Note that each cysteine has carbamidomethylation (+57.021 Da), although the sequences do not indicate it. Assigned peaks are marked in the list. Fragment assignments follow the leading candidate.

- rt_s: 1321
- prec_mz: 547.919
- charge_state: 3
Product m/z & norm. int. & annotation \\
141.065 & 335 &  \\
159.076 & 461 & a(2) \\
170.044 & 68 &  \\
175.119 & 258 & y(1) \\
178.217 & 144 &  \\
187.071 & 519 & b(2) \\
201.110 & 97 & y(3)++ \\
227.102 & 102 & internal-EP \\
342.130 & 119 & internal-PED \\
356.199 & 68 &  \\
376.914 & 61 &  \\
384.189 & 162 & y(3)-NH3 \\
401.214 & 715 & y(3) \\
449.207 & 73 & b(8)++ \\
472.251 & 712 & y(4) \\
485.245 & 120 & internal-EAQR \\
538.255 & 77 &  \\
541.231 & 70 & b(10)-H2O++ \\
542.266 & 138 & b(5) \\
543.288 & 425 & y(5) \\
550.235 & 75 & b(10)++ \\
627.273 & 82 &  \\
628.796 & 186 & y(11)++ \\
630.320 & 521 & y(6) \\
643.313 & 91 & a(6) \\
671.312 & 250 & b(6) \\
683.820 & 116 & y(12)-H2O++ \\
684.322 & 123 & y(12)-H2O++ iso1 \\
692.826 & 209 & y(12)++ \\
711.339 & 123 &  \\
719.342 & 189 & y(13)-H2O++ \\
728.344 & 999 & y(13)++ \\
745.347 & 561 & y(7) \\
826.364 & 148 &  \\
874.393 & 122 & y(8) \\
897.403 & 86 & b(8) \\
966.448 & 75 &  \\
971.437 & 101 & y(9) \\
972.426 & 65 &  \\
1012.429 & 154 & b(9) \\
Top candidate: GEAQREPEDSAAPER, probability 99%
Modifications: none | Molecular formula: C65H104N22O28 | Share of listed intensity explained: 86% | Cleavages seen: 12 of 14 | Protein: Chloride intracellular channel protein 6 (CLIC6, Q96NY7) | Protein's organism: Homo sapiens | Order not fixed by the main ion series: G1-E2, P13-E14

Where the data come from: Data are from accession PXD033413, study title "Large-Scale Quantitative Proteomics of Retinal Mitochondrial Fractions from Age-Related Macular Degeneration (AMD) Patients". This one is from Homo sapiens. Experimental condition: material: retinal pigment epithelium, organelle-enriched fraction; clinical group: no AMD (Minnesota Grading System stage 1). Digestion of the proteins employed trypsin. The data come from Orbitrap Fusion Lumos.